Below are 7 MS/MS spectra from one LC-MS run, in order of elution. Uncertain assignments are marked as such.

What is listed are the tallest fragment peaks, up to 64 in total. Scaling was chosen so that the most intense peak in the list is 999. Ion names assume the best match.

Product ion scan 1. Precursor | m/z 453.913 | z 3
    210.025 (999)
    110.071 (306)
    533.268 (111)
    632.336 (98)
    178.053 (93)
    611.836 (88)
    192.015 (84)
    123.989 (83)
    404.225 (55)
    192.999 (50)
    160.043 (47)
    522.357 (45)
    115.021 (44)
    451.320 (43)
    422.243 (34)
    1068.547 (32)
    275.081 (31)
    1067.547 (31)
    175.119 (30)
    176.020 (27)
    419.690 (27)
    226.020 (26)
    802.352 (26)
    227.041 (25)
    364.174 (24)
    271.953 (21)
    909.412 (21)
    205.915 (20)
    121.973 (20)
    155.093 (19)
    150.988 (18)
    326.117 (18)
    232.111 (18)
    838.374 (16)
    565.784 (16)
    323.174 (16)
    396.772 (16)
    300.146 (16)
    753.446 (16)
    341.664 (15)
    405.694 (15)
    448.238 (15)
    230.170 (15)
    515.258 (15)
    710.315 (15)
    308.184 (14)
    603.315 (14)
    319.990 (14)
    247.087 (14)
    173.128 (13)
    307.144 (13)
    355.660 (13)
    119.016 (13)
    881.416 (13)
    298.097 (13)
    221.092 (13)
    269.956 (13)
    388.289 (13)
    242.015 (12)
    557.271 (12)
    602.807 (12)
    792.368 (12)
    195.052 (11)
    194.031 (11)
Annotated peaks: y1 +K[TMTpro] = 451.320, y2 +A = 522.357, y7(2+) = 611.836, b2 +HC[Carbamidomethyl] = 298.097, b5 +RQQ = 710.315, b5(2+) = 355.660, b6 +Q = 838.374, b6(2+) = 419.690, b7 +A = 909.412, a7 = 881.416, precursor-NH3(3+) = 448.238, H immonium = 110.071
Best candidate: HC[Carbamidomethyl]RQQQAK[TMTpro]
Chance of being right: 65%
Neutral mass: 1358.717 Da

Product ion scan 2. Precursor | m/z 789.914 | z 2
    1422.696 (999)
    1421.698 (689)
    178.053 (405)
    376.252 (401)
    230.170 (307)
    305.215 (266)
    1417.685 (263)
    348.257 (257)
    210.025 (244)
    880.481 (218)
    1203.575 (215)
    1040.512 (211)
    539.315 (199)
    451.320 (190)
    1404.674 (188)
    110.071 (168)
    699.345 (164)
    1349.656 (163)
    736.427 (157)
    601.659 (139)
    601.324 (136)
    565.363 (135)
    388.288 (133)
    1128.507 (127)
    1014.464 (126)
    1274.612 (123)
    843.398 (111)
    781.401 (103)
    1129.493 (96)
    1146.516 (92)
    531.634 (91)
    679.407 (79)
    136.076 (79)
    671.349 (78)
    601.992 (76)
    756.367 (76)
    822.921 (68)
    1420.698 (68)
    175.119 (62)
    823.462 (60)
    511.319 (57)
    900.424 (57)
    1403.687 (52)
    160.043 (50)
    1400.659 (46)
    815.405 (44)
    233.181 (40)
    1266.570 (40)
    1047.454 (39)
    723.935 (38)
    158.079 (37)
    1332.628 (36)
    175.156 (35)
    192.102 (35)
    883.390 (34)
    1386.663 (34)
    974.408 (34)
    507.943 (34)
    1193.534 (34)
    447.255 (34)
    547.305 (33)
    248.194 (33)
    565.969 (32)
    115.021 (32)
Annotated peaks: y1 +K[TMTpro] = 451.320, y2 +N = 565.363, y3 +N = 679.407, y4 +G = 736.427, y5 +S = 823.462, y6 +G = 880.481, y7 +C[Carbamidomethyl] = 1040.512, y8 +Y = 1203.575, b1 +[TMTpro]-A = 376.252, b2 +Y = 539.315, b3 +C[Carbamidomethyl] = 699.345, b4 +G = 756.367, b5 +S = 843.398, b6 +G = 900.424, b7 +N = 1014.464, b8 +N = 1128.507, a1 = 348.257, a2 = 511.319, a3 = 671.349, a5 = 815.405, precursor-NH3(2+) = 781.401, Y immonium = 136.076, whole tag = 305.215
Best candidate: [TMTpro]-AYC[Carbamidomethyl]GSGNNK[TMTpro]
Chance of being right: 99%
Monoisotopic mass: 1577.8117 Da; Species: Mus musculus; Neutral mass: 1577.813 Da; Cleavage: one end was not made by the enzyme

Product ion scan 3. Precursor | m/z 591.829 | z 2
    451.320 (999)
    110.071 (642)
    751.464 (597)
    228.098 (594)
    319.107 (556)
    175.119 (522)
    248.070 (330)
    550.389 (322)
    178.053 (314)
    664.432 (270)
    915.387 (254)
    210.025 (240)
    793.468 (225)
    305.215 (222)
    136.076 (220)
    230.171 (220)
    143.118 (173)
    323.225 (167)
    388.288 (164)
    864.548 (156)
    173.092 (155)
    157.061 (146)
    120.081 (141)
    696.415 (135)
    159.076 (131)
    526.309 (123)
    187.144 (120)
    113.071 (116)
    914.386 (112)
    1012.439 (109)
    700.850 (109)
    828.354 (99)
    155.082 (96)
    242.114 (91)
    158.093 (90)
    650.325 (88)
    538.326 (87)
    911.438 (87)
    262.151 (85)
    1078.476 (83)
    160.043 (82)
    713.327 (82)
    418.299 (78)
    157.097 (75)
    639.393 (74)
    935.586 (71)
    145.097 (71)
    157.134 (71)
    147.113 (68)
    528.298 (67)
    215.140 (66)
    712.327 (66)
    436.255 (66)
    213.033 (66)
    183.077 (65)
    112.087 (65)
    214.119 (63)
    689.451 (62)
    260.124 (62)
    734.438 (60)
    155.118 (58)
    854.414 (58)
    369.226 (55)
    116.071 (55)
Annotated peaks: y1 +K[TMTpro] = 451.320, y2 +V = 550.389, y3 +N = 664.432, y4 +S = 751.464, y5 +L = 864.548, y6 +A = 935.586, b2 +SC[Carbamidomethyl] = 248.070, b3 +A = 319.107, y4-NH3 = 734.438, whole tag = 305.215
Best candidate: SC[Carbamidomethyl]ALSNVK[TMTpro]
Chance of being right: 99%
Monoisotopic mass: 1181.6399 Da; Species: Mus musculus; Neutral mass: 1181.643 Da

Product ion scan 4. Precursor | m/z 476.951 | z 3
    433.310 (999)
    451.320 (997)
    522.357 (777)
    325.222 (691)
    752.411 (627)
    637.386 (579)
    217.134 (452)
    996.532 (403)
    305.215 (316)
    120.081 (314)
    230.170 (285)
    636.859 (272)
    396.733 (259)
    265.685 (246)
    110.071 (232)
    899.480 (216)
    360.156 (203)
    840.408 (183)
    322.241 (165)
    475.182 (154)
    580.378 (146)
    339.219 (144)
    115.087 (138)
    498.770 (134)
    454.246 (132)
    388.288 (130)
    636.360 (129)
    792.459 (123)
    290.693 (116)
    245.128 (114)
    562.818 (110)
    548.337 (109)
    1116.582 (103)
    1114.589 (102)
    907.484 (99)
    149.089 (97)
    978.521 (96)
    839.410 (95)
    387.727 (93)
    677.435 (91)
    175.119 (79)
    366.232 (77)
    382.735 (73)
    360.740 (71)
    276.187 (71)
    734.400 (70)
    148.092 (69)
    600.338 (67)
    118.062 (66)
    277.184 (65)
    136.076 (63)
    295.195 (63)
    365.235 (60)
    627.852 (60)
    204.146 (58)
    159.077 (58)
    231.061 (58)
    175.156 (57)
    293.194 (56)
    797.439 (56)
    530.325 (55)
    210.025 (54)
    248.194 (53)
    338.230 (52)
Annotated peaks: y1 +K[TMTpro] = 451.320, y2 +A = 522.357, y3 +D = 637.386, y4 +D = 752.411, y5 +F = 899.480, y6 +P = 996.532, y6(2+) = 498.770, b1 +[TMTpro]-K = 433.310, b2(2+) +P = 265.685, b3 +F = 677.435, b3(2+) = 339.219, b4 +D = 792.459, b4(2+) = 396.733, b5 +D = 907.484, b5(2+) = 454.246, b6 +A = 978.521, y4-H2O = 734.400, b4-H2O(2+) = 387.727, int. PF-CO = 217.134, int. DD = 231.061, int. PF = 245.128, int. PFD = 360.156, int. PFDD = 475.182, F immonium = 120.081, whole tag = 305.215
Best candidate: [TMTpro]-KPFDDAK[TMTpro]
Chance of being right: 90%
Monoisotopic mass: 1427.8270 Da; Species: Mus musculus; Neutral mass: 1427.831 Da

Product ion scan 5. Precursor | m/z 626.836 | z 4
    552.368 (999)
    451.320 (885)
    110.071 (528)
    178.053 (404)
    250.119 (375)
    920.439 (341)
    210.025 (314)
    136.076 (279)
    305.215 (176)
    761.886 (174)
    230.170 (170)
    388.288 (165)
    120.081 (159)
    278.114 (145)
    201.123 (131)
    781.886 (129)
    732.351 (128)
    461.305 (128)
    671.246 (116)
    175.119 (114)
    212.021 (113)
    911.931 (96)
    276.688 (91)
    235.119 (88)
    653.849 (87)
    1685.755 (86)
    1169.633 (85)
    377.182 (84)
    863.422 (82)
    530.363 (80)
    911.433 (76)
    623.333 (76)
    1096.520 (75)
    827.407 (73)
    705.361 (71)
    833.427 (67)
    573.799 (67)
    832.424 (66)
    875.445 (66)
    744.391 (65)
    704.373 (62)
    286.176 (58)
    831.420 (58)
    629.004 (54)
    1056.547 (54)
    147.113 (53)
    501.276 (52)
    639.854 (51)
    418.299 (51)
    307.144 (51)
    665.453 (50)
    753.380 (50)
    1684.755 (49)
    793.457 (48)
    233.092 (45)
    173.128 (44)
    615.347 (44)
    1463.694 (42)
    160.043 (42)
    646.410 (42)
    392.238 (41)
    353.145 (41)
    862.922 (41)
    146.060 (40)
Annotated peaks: y1 +K[TMTpro] = 451.320, y2 +T = 552.368, y2(2+) = 276.688, y3 +I = 665.453, b2 +NY = 278.114, b3 +V = 377.182, b6 +SK[TMTpro]C[Carbamidomethyl] = 1056.547, b7 +L = 1169.633, b8(2+) +H = 653.849, b9(2+) +T = 704.373, b10(2+) +D = 761.886, b11(2+) +M = 827.407, b12(2+) +A = 862.922, b13(2+) +D = 920.439, b10-NH3(2+) = 753.380, b13-H2O(2+) = 911.433, b13-NH3(2+) = 911.931, a2 = 250.119, int. SK[TMTpro]C[Carbamidomethyl]L = 793.457, H immonium = 110.071, Y immonium = 136.076, whole tag = 305.215, b12(2+) 13C = 863.422
Best candidate: NYVSK[TMTpro]C[Carbamidomethyl]LHTDMADITK[TMTpro]
Chance of being right: 99%
Monoisotopic mass: 2503.3060 Da; Species: Mus musculus; Neutral mass: 2503.315 Da

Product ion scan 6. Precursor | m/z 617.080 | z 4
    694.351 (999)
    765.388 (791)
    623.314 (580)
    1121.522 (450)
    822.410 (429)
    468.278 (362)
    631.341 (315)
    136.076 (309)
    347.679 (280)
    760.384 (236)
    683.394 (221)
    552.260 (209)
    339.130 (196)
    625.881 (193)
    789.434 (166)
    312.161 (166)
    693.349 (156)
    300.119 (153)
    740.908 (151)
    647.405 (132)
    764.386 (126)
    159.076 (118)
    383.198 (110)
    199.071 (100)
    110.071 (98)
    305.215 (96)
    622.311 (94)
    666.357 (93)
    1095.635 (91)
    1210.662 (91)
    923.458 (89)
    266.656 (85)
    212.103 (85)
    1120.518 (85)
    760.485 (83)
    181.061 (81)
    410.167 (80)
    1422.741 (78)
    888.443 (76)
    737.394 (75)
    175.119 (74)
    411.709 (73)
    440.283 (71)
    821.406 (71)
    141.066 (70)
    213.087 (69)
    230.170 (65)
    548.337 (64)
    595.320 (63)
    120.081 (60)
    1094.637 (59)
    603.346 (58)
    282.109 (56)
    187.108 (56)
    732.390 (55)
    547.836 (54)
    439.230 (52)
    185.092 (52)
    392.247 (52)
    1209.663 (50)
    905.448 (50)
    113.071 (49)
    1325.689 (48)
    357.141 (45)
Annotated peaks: y1 +R = 175.119, y6(2+) = 547.836, y8(2+) +GV = 625.881, y9(2+) +N[Deamidated] = 683.394, y10(2+) +D = 740.908, y11(2+) +P = 789.434, b1 +[TMTpro]-Y = 468.278, b2 +Y = 631.341, b3 +E = 760.384, b4 +Q = 888.443, a1 = 440.283, a2 = 603.346, a3 = 732.390, Y immonium = 136.076, whole tag = 305.215, y6(2+) 13C = 548.337
Best candidate: [TMTpro]-YYEQPDN[Deamidated]GVLNYPK[TMTpro]R
Chance of being right: 98%
Monoisotopic mass: 2464.2884 Da; Species: Mus musculus; Neutral mass: 2464.291 Da

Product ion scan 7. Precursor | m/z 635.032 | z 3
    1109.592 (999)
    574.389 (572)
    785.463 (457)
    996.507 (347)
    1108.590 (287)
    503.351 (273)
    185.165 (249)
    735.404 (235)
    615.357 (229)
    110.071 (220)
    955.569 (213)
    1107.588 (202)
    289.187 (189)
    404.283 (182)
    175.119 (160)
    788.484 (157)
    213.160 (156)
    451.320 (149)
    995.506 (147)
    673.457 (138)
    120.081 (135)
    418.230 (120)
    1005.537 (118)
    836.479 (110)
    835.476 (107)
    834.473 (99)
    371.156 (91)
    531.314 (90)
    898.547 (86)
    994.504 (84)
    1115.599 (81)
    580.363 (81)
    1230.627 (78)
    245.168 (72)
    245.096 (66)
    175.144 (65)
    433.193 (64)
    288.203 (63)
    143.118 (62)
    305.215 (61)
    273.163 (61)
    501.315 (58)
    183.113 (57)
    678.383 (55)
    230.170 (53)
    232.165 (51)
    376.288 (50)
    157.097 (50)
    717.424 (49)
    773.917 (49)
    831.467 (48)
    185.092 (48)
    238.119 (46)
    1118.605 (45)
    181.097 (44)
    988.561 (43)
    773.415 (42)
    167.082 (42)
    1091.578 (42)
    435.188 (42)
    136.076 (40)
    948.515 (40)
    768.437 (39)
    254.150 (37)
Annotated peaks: y1 +R = 175.119, y2 +I = 288.203, y4 +NV = 501.315, y5 +N = 615.357, y6 +K[Acetyl] = 785.463, y7 +I = 898.547, y8 +G = 955.569, y9 +C[Carbamidomethyl] = 1115.599, y10 +D = 1230.627, b1 +[TMTpro]-V = 404.283, b2 +V = 503.351, b3 +A = 574.389, b4 +V = 673.457, b5 +D = 788.484, b6 +C[Carbamidomethyl] = 948.515, b7 +G = 1005.537, y6-NH3 = 768.437, a1 = 376.288, K(ac) immonium = 143.118, whole tag = 305.215
Best candidate: [TMTpro]-VVAVDC[Carbamidomethyl]GIK[Acetyl]NNVIR
Chance of being right: 90%
Monoisotopic mass: 1902.0682 Da; Species: Mus musculus; Neutral mass: 1902.074 Da

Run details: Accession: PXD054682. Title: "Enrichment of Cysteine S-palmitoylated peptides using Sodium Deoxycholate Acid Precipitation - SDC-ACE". The study's record names Acyrthosiphon pisum and Mus musculus. Recorded for this sample: material: tissue membrane protein fraction (pooled TMT mix of six tissues); tmt channels: kidney, heart, brain, liver, brown adipose tissue, white adipose tissue (2 replicates each), tissue mixture; extract: SDC-ACE enriched de-palmitoylated peptides; method: TMTpro labelling, high pH RP fractionation, Orbitrap Exploris 480, HCD; fraction: high pH fraction 05. The proteins were cleaved with trypsin. Method used for fragmentation: HCD.